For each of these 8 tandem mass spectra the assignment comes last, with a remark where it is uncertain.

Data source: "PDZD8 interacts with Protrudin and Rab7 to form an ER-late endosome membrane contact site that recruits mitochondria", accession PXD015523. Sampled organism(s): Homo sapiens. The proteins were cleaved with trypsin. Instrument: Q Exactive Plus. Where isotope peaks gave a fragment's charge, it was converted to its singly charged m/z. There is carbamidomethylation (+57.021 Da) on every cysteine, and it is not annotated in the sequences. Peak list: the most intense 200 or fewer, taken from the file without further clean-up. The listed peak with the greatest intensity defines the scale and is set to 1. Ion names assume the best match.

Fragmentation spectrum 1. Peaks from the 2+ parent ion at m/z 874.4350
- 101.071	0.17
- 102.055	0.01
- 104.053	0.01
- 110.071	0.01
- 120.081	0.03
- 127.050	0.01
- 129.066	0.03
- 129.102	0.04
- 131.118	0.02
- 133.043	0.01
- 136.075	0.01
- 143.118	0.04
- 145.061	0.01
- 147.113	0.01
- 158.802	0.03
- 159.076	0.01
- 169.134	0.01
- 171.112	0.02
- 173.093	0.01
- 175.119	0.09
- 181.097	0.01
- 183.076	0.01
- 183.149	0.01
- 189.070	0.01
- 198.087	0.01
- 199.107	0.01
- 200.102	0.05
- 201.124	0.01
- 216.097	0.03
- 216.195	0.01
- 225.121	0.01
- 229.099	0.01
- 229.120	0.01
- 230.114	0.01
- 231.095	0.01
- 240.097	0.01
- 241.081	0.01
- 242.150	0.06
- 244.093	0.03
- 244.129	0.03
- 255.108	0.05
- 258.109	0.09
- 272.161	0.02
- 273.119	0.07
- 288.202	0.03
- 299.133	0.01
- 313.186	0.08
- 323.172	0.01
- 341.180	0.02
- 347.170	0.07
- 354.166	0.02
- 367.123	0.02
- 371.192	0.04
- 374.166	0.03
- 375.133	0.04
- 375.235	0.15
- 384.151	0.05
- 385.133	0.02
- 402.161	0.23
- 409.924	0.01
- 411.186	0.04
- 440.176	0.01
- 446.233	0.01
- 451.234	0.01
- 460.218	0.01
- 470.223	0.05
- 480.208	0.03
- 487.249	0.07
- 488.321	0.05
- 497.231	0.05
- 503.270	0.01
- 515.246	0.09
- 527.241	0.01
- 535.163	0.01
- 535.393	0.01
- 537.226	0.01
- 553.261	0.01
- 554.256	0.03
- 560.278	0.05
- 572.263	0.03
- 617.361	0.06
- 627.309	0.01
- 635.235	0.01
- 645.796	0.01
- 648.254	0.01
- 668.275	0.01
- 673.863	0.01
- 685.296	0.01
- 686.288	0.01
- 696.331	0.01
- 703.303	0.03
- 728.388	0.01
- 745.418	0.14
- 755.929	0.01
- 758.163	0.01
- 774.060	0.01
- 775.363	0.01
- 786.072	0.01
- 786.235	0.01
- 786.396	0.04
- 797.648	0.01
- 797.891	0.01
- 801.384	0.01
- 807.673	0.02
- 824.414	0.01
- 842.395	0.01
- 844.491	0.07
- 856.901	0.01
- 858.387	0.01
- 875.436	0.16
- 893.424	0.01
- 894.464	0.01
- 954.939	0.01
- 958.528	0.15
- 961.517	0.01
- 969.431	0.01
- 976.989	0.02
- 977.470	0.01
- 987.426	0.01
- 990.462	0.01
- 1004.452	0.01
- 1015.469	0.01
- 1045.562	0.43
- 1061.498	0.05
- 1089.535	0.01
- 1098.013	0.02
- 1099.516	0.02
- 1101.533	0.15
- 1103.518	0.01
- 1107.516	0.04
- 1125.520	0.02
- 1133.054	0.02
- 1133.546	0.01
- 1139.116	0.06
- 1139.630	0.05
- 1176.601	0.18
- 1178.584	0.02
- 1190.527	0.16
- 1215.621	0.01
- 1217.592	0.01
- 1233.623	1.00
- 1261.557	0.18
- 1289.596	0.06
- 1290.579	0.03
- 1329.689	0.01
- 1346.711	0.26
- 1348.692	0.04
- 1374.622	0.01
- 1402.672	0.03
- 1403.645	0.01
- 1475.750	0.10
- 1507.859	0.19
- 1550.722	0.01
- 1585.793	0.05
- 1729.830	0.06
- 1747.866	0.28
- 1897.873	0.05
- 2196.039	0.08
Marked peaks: y1 (175.119), y2 (288.202), y3 (375.235), y4 (488.321), y5 (617.361), y6 (745.418), y7 (844.491), y8 (958.528), y9 (1045.562), y10 (1176.601), y11 (1233.623), y12 (1346.711), y12^2 (673.863), y13 (1475.750), b2 (145.061), b3 (273.119), b4 (402.161), b5 (515.246), b6 (572.263), b7 (703.303), y6-NH3 (728.388), y11-H2O (1215.621), y12-NH3 (1329.689), y14-H2O (1585.793), b2-H2O (127.050), b3-H2O (255.108), b4-H2O (384.151), b4-NH3 (385.133), b5-H2O (497.231), b6-H2O (554.256), b7-H2O (685.296), b7-NH3 (686.288), a4 (374.166), a5 (487.249), p (1747.866), internal-LG-CO (143.118), internal-LG (171.112), internal-GM (189.070), internal-SQ-H2O (198.087), internal-LS (201.124), internal-SQ (216.097), internal-QE-CO (230.114), internal-QE-H2O (240.097), internal-QE (258.109), internal-QEL (371.192), Imm-Q (101.071), Imm-E (102.055), Imm-M (104.053)
Putative peptide: GSQELGMSNVQELSLR - secure

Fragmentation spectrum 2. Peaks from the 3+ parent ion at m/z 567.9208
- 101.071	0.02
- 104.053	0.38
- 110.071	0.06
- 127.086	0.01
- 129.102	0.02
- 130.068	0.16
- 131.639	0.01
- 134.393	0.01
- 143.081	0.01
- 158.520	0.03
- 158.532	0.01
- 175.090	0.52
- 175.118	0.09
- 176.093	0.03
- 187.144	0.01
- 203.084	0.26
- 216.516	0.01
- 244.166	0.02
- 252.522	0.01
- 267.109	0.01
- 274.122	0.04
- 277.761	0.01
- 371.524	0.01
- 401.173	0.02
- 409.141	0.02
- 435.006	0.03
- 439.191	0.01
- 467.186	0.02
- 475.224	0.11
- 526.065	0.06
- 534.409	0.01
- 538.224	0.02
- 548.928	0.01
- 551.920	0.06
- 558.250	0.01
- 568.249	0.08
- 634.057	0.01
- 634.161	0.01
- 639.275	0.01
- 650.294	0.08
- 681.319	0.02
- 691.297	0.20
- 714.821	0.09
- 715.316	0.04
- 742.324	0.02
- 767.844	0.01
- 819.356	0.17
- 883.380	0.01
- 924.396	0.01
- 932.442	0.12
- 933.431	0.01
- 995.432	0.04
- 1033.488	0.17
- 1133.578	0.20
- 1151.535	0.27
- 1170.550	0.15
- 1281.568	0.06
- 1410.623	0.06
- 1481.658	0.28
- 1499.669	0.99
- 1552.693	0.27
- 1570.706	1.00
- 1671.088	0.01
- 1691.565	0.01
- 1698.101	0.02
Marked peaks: y1 (175.118), y7^2 (439.191), y12 (1499.669), y13 (1570.706), b2 (203.084), y12-H2O (1481.658), y13-H2O (1552.693), b12-NH3^2 (691.297), a2 (175.090), Imm-M (104.053), a2+i (176.093)
Putative peptide: MASKEMFEDTVEER - favoured

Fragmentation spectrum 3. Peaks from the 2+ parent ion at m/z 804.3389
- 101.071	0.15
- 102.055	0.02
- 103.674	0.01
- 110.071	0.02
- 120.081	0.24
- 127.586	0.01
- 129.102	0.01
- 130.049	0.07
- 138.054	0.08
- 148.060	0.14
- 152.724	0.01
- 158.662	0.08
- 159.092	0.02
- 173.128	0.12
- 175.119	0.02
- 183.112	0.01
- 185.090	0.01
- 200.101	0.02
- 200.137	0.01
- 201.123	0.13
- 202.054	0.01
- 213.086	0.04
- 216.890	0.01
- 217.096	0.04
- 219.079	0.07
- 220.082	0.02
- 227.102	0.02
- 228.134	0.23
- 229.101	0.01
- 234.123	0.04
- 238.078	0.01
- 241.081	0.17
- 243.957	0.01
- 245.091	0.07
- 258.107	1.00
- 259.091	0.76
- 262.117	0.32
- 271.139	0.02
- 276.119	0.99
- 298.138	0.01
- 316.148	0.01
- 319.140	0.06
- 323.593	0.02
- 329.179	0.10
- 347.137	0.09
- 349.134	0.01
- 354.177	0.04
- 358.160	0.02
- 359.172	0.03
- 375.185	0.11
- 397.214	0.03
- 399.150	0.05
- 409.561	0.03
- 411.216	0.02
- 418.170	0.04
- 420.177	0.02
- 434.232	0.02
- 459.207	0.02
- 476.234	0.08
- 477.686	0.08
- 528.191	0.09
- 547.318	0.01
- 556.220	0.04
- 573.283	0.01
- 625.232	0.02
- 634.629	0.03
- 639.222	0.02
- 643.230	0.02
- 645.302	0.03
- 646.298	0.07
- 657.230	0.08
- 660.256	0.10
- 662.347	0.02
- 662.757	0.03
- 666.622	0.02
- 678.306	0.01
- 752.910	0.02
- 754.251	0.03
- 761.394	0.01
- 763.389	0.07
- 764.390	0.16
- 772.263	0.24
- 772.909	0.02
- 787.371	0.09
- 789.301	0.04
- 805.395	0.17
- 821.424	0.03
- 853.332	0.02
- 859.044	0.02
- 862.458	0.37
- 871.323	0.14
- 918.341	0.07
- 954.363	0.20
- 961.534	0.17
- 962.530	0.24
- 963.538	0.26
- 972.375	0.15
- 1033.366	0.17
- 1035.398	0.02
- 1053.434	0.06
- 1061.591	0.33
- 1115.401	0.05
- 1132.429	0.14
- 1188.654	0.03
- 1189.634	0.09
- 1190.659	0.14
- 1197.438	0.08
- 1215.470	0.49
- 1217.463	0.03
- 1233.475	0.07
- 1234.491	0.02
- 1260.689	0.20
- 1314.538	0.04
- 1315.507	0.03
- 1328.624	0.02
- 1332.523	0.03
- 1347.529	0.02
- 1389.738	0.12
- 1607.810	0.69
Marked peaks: y1 (148.060), y2 (276.119), y3 (375.185), y4 (476.234), b2 (262.117), b3 (359.172), b6 (660.256), b7 (789.301), b8 (918.341), b9 (1033.366), b10 (1132.429), b11 (1233.475), y1-H2O (130.049), y2-H2O (258.107), y2-NH3 (259.091), y3-NH3 (358.160), y4-NH3 (459.207), b2-NH3 (245.091), b6-NH3 (643.230), b7-NH3 (772.263), b10-NH3 (1115.401), b11-H2O (1215.470), b12-H2O (1314.538), b12-NH3 (1315.507), a2 (234.123), internal-VT-CO (173.128), internal-VT-H2O (183.112), internal-PD-CO (185.090), internal-VQ-CO (200.137), internal-VT (201.123), internal-PD (213.086), internal-VQ (228.134), internal-DVT-H2O (298.138), internal-DVT (316.148), internal-TVQ (329.179), internal-PDGE (399.150), internal-PDGEE (528.191), internal-PDGEEE (657.230), Imm-Q (101.071), Imm-E (102.055), Imm-F (120.081)
Putative peptide: FNPDGEEEDVTVQE - secure

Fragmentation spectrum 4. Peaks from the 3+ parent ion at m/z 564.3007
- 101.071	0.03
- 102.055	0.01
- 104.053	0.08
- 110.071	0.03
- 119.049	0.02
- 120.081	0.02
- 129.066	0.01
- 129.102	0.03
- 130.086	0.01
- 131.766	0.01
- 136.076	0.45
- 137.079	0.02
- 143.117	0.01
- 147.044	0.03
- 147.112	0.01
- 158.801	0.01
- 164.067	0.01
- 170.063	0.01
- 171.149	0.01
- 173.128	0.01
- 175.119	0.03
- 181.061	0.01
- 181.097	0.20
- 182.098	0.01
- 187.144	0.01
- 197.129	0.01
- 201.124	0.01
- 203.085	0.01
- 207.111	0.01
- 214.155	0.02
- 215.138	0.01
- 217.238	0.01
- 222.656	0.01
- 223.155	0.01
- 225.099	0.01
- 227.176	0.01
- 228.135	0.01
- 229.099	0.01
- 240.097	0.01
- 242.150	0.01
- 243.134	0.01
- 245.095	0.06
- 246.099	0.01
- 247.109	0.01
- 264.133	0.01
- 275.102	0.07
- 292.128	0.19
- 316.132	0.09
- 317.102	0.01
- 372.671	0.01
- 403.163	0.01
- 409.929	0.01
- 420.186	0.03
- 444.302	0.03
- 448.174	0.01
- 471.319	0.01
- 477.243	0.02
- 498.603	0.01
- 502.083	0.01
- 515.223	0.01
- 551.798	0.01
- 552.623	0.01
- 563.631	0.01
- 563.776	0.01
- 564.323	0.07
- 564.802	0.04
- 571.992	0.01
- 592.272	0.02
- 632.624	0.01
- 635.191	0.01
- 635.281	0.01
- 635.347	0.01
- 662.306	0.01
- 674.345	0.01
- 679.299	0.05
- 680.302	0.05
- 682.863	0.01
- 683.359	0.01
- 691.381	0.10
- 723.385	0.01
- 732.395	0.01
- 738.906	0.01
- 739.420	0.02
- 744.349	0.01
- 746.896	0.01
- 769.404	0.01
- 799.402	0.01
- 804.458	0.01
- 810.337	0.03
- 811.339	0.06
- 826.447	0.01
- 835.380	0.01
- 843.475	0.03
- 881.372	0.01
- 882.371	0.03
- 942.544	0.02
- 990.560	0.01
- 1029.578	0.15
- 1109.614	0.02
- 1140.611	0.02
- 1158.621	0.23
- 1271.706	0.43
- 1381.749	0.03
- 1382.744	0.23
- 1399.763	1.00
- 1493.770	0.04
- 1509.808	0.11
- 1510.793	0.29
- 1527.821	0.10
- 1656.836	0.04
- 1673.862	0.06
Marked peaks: y1 (175.119), y3 (444.302), y3^2 (222.656), y7 (843.475), y8 (942.544), y9 (1029.578), y10 (1158.621), y11 (1271.706), y12 (1399.763), y13 (1527.821), b2 (292.128), b3 (420.186), y7-NH3 (826.447), y10-H2O (1140.611), y12-H2O (1381.749), y12-NH3 (1382.744), y12-H2O^2 (691.381), y13-H2O (1509.808), y13-NH3 (1510.793), b2-NH3 (275.102), b3-NH3 (403.163), a2 (264.133), internal-QL-CO (214.155), internal-LE-CO (215.138), internal-QL (242.150), internal-LE (243.134), Imm-Q (101.071), Imm-E (102.055), Imm-Y (136.076), Imm-Y+i (137.079)
Putative peptide: YQQLESVAVNDIRR - secure

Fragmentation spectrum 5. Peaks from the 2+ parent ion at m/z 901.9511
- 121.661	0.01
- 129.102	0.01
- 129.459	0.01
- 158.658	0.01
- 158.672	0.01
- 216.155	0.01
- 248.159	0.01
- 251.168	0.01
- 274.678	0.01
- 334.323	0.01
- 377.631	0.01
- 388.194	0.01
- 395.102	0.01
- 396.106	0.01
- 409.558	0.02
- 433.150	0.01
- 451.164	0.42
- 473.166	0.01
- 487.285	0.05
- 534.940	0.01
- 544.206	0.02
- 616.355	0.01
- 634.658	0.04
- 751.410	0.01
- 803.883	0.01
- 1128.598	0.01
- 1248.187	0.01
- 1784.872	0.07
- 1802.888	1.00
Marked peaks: y2 (248.159), y5 (487.285), y10 (1128.598), y1-H2O (129.102), b4-H2O (473.166), b5-H2O (544.206), p (1802.888)
Putative peptide: [Acetyl]-METSALKQQEQPAATK - uncertain

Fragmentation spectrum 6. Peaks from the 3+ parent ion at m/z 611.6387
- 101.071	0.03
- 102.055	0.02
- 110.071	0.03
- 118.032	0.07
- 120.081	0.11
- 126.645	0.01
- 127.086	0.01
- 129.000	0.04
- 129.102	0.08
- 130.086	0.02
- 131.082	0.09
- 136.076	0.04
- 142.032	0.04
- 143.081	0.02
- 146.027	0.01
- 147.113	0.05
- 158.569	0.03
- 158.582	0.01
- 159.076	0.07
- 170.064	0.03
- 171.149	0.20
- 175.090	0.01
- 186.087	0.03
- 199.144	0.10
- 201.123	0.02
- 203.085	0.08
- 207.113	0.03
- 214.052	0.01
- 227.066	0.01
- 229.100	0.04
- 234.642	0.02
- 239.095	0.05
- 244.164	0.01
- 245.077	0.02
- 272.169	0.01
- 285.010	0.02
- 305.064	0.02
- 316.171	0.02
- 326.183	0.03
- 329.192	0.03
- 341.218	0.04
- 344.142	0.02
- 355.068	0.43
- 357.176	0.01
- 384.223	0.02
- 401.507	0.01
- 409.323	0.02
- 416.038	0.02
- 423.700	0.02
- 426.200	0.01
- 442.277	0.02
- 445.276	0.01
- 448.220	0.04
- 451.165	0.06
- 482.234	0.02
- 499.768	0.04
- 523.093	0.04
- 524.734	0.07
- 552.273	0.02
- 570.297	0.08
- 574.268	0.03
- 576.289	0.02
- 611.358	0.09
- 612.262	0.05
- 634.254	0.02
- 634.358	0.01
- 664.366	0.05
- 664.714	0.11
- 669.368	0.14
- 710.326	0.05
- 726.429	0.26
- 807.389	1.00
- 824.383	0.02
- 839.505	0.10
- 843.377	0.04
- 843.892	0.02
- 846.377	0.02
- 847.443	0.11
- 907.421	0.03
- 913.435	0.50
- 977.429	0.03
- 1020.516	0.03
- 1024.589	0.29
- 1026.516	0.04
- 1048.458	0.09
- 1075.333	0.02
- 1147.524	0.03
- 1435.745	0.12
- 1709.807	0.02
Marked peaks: y1 (147.113), y4 (552.273), y6 (710.326), y7 (807.389), b6 (570.297), b7 (669.368), b9 (913.435), b10 (1026.516), b16^2 (843.892), y1-H2O (129.102), y1-NH3 (130.086), y10-NH3 (1147.524), y10-NH3^2 (574.268), b7-H2O^2 (326.183), b9-H2O^2 (448.220), internal-VED (344.142), Imm-E (102.055), Imm-F (120.081)
Putative peptide: SRGPATVEDLPSAFEEK - probable

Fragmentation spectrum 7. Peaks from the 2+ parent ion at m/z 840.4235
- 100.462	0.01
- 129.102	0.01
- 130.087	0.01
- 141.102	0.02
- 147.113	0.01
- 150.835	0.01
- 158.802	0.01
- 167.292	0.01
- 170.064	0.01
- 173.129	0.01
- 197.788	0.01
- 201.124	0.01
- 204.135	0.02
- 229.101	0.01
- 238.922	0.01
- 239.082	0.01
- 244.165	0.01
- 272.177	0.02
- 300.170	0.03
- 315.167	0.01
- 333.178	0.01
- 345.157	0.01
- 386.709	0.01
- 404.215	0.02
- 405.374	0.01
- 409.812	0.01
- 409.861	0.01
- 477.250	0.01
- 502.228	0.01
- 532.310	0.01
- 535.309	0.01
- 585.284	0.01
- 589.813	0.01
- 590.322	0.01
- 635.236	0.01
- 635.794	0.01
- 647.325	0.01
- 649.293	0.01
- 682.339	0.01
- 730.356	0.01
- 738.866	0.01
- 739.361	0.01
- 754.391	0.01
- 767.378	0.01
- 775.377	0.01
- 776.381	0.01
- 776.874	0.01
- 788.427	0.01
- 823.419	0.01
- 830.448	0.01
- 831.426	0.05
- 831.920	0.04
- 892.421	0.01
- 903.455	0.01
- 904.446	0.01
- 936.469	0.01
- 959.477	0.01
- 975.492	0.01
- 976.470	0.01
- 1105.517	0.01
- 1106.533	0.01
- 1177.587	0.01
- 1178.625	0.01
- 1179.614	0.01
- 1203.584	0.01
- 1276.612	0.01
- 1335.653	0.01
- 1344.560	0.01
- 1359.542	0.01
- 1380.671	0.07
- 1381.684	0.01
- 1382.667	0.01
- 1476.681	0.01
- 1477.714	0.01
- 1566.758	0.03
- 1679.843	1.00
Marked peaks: y1 (147.113), y2 (204.135), y3 (333.178), y4 (404.215), y5 (532.310), y7 (788.427), y8 (903.455), y10 (1178.625), y10^2 (589.813), y11^2 (647.325), y12 (1380.671), y13 (1566.758), b2 (300.170), b4 (502.228), b5 (649.293), b7 (892.421), b12^2 (738.866), b13^2 (767.378), y1-H2O (129.102), y1-NH3 (130.087), y3-H2O (315.167), y13-NH3^2 (775.377), a2 (272.177), p-H2O^2 (831.426), p (1679.843), y12+i (1381.684)
Putative peptide: LWSDFKDQQKAEGK - probable

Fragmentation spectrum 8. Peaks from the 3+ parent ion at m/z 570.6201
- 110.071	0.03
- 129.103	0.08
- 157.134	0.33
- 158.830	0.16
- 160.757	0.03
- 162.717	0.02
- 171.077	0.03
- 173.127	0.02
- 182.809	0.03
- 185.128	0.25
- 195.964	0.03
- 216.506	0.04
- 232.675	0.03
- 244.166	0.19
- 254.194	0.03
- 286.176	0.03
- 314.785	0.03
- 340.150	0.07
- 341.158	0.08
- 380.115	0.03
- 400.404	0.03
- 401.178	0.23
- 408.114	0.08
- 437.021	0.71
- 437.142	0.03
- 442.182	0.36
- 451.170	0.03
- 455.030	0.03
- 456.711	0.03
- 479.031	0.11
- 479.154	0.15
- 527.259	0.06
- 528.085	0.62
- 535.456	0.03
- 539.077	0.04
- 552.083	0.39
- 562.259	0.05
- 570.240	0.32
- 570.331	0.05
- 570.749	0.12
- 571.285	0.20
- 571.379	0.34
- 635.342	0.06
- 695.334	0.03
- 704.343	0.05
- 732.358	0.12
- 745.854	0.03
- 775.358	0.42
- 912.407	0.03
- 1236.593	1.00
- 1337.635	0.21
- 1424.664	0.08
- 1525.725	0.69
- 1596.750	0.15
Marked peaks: y7 (775.358), y8 (912.407), y8^2 (456.711), y11 (1236.593), y12 (1337.635), y13 (1424.664), y14 (1525.725), y15 (1596.750), b2 (185.128), b3 (286.176), b14-NH3^2 (695.334), a2 (157.134), Imm-H (110.071)
Putative peptide: LATSTPVQHPETSGER - probable